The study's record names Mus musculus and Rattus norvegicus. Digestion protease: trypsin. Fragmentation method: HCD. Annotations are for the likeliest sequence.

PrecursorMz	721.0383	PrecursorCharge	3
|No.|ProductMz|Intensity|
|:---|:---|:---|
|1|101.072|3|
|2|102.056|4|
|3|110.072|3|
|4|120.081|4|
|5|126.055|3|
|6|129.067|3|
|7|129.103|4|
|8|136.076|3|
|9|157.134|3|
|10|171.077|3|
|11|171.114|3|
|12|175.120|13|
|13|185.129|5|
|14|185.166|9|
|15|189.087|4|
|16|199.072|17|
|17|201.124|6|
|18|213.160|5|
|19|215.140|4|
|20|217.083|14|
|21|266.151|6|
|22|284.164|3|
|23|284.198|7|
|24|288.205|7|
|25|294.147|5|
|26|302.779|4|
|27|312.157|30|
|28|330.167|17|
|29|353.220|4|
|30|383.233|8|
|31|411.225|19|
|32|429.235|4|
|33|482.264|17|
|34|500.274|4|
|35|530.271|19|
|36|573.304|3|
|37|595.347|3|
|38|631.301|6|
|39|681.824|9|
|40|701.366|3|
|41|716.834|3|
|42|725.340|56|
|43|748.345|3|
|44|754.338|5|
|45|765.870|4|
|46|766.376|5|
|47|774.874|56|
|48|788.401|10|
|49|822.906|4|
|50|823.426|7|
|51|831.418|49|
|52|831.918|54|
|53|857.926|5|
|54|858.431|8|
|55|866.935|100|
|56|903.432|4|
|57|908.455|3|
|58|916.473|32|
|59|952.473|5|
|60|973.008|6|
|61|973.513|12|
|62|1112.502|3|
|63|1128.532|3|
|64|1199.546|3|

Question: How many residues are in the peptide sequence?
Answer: 21 residues.

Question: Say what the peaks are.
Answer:
- 101.072: Imm-Q
- 102.056: a1
- 129.067: int. GA
- 157.134: int. AL-CO
- 171.114: int. VA
- 175.120: y1
- 185.129: int. AL
- 185.166: int. LV-CO
- 189.087: a2
- 199.072: b2-H2O
- 201.124: int. SL
- 213.160: int. LV
- 217.083: b2
- 284.198: int. LVA
- 312.157: b3-H2O
- 330.167: b3
- 411.225: b4-H2O
- 429.235: b4
- 482.264: b5-H2O
- 500.274: b5
- 530.271: y10++
- 595.347: b6-H2O
- 631.301: y12++
- 681.824: y13++
- 701.366: y7
- 716.834: y14-NH3++
- 725.340: y14++
- 765.870: y15-H2O++
- 766.376: y15-H2O++ iso1
- 774.874: y15++
- 788.401: y8
- 822.906: y16-NH3++
- 831.418: y16++
- 831.918: y16++ iso1
- 857.926: y17-H2O++
- 858.431: y17-NH3++
- 866.935: y17++
- 903.432: y9
- 916.473: y18++
- 973.008: y19++
- 973.513: y19++ iso1

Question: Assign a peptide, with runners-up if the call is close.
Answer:
  ESLVALVSTSDRDSGANGQVR (confidence 99%)

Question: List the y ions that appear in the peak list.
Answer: y1, y7, y8, y9, y10, y12, y13, y14, y15, y16, y17, y18 and y19.

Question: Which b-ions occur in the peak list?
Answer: b2, b3, b4 and b5.

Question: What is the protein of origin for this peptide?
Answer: Protocadherin-8 (Pcdh8, Q7TSK3, Mus musculus), residues 408 to 428; it is shared, with other genes numbering 1.